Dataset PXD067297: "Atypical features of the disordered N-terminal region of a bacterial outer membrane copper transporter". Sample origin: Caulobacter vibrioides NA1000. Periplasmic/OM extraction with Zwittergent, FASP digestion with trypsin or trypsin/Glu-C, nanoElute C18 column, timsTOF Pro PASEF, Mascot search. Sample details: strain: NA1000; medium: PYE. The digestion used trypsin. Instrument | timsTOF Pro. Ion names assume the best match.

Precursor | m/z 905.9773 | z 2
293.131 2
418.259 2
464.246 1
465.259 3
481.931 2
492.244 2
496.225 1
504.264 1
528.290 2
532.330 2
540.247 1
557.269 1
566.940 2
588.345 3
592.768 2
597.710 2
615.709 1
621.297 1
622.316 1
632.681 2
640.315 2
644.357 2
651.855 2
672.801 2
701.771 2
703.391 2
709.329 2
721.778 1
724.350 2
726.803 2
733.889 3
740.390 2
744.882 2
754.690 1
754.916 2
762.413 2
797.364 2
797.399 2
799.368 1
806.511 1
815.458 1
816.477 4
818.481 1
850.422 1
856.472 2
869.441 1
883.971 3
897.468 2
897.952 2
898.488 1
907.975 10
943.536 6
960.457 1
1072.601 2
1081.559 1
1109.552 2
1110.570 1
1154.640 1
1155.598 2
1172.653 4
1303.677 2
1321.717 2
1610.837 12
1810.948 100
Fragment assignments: 588.345 y5, 815.458 y7, 943.536 y8, 1172.653 y10, 733.889 y12(2+), 762.413 y13(2+), 1610.837 y14, 492.244 b5, 1109.552 b10, 1154.640 y10-H2O, 1155.598 y10-NH3, 651.855 y11-NH3(2+), 797.399 y14-NH3(2+), 621.297 b6-H2O, 850.422 b8-H2O, 464.246 a5, 1081.559 a10, 897.468 parent-NH3(2+), 1810.948 parent
ID: TVSGFFTQQLNGLKDR, high
Mods: none
Elemental formula: C80H127N23O25
Calculated monoisotopic mass: 1809.9373 Da
Precursor error: +1.5 ppm
Explained intensity: 64%
Cleavages seen: 9 of 15
Observed mass: 1809.940 Da